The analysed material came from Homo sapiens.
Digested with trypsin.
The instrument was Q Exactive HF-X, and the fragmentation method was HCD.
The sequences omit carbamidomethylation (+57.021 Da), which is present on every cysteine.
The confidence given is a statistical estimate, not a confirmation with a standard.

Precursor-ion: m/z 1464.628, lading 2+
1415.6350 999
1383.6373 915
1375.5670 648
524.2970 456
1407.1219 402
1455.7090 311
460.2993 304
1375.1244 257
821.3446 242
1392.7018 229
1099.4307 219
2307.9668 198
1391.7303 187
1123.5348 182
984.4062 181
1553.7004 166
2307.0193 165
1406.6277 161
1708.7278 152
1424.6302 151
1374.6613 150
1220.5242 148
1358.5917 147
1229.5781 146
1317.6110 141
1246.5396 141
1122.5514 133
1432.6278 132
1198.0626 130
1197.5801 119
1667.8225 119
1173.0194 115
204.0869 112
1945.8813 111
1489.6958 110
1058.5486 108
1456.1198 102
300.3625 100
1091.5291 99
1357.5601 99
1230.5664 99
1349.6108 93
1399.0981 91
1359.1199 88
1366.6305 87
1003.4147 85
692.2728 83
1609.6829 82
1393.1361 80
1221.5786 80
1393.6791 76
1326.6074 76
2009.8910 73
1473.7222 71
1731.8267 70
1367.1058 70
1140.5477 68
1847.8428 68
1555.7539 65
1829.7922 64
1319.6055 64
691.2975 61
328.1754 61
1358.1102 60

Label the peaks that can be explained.
328.1754 = y2 | 460.2993 = y4-CH4SO | 524.2970 = y4 | 691.2975 = y5 | 821.3446 = b7 | 984.4062 = b8 | 1099.4307 = b9 | 1122.5514 = y10-H3PO4 | 1123.5348 = y19-H3PO4^2 | 1220.5242 = y10 | 1229.5781 = y21-H3PO4^2 | 1319.6055 = y11 | 1357.5601 = b11-H2O | 1358.1102 = y23-H3PO4^2 | 1375.5670 = b11 | 1407.1219 = y23^2 | 1415.6350 = precursor-H3PO4^2 | 1432.6278 = precursor-CH4SO^2 | 1455.7090 = y13-H3PO4 | 1456.1198 = precursor-NH3^2 | 1553.7004 = y13 | 1609.6829 = b13 | 1708.7278 = b14 | 1731.8267 = y15-H3PO4 | 1829.7922 = y15 | 2307.0193 = b20-H3PO4

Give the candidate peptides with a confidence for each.
#1 DQEPDVHYDFEPHVSANAWS(+79.97)PVM(+15.99)R(+6.02) (99%)

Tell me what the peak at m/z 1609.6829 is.
m/z 1609.6829 is b13: the first 13 residues (DQEPDVHYDFEPH), charge 1+.

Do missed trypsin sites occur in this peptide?
No.

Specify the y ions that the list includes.
y2, y4, y5, y10, y11, y13, y15 and y23.